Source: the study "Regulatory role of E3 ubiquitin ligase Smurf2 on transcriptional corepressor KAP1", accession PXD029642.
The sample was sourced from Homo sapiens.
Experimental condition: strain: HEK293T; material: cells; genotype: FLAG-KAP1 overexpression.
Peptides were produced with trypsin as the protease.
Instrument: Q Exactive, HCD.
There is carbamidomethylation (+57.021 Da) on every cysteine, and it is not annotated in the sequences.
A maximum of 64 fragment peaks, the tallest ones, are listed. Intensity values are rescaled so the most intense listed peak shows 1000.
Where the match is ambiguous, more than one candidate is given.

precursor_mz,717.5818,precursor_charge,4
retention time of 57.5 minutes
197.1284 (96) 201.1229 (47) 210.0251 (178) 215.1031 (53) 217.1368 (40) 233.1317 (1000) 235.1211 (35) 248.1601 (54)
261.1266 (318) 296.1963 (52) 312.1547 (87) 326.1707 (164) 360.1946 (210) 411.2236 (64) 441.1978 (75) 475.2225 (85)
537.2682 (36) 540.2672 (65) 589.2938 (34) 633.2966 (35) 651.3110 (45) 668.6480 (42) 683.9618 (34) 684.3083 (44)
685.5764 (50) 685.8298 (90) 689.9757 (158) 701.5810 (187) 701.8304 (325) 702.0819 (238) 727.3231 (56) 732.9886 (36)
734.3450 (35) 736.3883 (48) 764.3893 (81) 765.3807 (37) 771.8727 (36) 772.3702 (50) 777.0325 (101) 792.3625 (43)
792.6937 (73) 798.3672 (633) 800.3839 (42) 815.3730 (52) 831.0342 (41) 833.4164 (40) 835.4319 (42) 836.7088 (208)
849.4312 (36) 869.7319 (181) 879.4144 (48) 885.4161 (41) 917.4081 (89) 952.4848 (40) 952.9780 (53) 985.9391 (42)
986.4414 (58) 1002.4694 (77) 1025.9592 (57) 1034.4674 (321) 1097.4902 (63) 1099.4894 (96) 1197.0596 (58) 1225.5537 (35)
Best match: M(+15.99)IVDPVEPHGEMKFQWDLNAWT(+79.97)K (0.25)
Measured neutral mass: 2866.298 Da
Assignments:
y14(2+)	917.4081
y15(2+)	985.9391
y16(2+)	1034.4674
y16(3+)	689.9757
y17(3+)	732.9886
y19(2+)	1197.0596
y19(3+)	798.3672
y20(3+)	836.7088
y21(3+)	869.7319
b2	261.1266
b3	360.1946
b4	475.2225
b7	800.3839
y12-18(2+)	815.3730
y16-17(2+)	1025.9592
b2-64	197.1284
b3-64	296.1963
b4-64	411.2236
b7-64	736.3883
b8-18	879.4144
b10-18(2+)	537.2682
a2	233.1317
parent-64(4+)	701.5810
int(VD)	215.1031
int(PH)	235.1211
int(VDP)	312.1547
int(PVE)	326.1707
int(DPVE)	441.1978
parent-64(4+)+i	701.8304
parent-64(4+)+2i	702.0819
y15(2+)+i	986.4414